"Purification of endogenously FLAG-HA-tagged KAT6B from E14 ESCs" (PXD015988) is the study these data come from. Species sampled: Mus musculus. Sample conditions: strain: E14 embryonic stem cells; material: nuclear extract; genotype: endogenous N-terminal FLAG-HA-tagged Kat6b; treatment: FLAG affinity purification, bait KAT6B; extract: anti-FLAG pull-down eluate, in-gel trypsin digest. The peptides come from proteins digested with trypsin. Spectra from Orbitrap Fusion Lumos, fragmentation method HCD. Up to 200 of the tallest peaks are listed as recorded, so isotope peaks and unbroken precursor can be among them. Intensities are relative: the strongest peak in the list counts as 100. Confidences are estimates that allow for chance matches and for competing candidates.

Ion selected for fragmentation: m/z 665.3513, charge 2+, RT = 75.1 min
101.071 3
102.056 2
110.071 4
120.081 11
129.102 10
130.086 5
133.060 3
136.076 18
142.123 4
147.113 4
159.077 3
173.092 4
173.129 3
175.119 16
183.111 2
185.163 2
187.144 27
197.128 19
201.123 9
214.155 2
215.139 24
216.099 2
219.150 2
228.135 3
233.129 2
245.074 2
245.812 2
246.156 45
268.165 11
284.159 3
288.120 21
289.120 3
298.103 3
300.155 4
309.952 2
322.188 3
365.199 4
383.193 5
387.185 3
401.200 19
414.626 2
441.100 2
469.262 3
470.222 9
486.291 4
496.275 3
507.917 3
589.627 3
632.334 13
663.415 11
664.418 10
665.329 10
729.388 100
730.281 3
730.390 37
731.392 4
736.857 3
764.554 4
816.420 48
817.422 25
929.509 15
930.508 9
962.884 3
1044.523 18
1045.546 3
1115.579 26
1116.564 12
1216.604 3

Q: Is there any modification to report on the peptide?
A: No, none to report.

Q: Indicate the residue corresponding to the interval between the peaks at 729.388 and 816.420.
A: Peak-to-peak difference 87.032; matches serine (S), residue mass 87.032.

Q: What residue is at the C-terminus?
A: R, that is, arginine.

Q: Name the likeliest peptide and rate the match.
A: LTADLSPGTIDAR
Confidence: almost certain, 99%
Also possible: none in contention

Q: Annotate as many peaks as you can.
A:
| m/z | ion |
|---|---|
| 159.08 | GT internal |
| 173.09 | TA internal |
| 173.13 | LS-CO internal |
| 175.12 | y(1) |
| 183.11 | LS-H2O internal |
| 187.14 | a(2) |
| 197.13 | b(2)-H2O |
| 201.12 | LS internal |
| 215.14 | b(2) |
| 246.16 | y(2) |
| 268.17 | b(3)-H2O |
| 288.12 | TAD internal |
| 289.12 | TAD internal isotope |
| 300.16 | ADL internal |
| 365.20 | y(7)++ |
| 383.19 | b(4)-H2O |
| 387.19 | ADLS internal |
| 401.20 | b(4) |
| 496.28 | b(5)-H2O |
| 632.33 | y(6) |
| 729.39 | y(7) |
| 730.39 | y(7) isotope |
| 731.39 | y(7) 2nd isotope |
| 816.42 | y(8) |
| 817.42 | y(8) isotope |
| 929.51 | y(9) |
| 930.51 | y(9) isotope |
| 1044.52 | y(10) |
| 1115.58 | y(11) |
| 1216.60 | y(12) |

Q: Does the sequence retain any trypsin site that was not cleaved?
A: No.

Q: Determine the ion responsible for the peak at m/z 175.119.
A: For m/z 175.119, the assignment is y(1): the last residue (R), charge 1+.

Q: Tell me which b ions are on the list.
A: b2 and b4.

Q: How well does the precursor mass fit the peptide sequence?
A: m/z calculated: 665.3541. Resulting error: -4.2 ppm.